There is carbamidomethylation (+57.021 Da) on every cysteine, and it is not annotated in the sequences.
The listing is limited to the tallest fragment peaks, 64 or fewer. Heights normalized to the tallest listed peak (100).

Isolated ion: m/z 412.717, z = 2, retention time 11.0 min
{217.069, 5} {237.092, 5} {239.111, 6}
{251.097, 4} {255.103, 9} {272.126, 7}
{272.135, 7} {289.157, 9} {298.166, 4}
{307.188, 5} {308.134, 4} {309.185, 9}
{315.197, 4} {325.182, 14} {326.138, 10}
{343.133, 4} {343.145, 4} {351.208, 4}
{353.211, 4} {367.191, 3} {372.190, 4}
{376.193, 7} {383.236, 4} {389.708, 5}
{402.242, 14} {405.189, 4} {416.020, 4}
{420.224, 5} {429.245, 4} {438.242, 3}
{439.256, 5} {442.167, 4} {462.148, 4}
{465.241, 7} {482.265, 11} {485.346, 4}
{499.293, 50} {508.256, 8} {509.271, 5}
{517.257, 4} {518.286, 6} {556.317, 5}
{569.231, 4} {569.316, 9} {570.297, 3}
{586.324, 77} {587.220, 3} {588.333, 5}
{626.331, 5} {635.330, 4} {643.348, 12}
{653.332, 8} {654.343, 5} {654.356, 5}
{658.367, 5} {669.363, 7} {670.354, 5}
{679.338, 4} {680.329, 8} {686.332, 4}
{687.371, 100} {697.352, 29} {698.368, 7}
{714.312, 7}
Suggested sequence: HTSPLNR
Estimated probability: 50%
Alternatives: HTSPINR (50%)
These differ only by I and L, which have the same mass.
Precursor neutral mass: 823.419 Da
Annotation (top candidate):
y2 289.157
y3 402.242
y4 499.293
y5 586.324
y6 687.371
b2 239.111
b3 326.138
y2-NH3 272.135
y4-NH3 482.265
y6-H2O 669.363
b3-H2O 308.134
int(PLN) 325.182

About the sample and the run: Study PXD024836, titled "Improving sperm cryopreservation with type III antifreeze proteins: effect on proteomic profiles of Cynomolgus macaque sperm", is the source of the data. The sample: organism: Macaca fascicularis; material: sperm. Protein cleavage by trypsin. Acquisition instrument: timsTOF Pro.